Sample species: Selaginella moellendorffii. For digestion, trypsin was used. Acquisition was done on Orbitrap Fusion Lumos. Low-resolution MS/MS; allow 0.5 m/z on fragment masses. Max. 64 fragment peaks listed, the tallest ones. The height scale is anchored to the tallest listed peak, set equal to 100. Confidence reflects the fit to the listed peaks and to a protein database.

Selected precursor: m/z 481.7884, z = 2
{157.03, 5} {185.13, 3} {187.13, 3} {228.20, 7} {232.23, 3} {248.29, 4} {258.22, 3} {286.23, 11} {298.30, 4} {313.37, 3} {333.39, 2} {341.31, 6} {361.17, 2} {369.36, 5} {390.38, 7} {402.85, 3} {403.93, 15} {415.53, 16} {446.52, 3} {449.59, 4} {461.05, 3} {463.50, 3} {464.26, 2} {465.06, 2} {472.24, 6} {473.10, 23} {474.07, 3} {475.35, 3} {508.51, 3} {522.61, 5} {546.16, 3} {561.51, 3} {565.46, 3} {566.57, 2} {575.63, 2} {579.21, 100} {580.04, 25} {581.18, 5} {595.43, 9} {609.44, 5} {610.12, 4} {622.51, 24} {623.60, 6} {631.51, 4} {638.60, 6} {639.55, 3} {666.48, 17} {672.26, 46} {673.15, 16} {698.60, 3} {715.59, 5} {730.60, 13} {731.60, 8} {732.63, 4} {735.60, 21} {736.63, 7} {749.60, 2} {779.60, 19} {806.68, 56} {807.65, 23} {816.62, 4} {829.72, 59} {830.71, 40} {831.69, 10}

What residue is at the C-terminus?
Lysine, K.

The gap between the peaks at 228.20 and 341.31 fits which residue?
They sit 113.11 apart, and that matches leucine or isoleucine (L/I) (residue mass 113.08).

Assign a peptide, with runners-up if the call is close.
GVAINFLTK
Posterior probability: 0.99

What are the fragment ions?
y7 (806.68), y5 (622.51), y7 isotope (807.65), prec-H2O++ (473.10), y6 (735.60), y7++ (403.93), y6 isotope (736.63), b3 (228.20), y5 isotope (623.60), b4 (341.31), b7 (715.59), b8 (816.62), y2 (248.29), b7-NH3 (698.60), y4 (508.51)

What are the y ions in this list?
y2, y4, y5, y6 and y7.